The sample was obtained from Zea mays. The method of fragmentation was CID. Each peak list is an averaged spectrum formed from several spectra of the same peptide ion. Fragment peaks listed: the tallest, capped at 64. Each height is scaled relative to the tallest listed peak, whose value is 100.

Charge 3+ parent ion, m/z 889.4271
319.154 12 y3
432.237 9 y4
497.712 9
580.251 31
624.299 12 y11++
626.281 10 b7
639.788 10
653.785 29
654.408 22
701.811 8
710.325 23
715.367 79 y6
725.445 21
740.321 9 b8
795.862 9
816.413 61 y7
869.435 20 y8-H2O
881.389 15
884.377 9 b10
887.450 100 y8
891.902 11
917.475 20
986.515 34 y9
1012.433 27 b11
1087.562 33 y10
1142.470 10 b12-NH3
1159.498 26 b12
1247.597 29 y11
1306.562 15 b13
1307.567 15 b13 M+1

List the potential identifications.
ANAGPNTNGSQFFIC[Carbamidomethyl]TVATPWLDGK [high]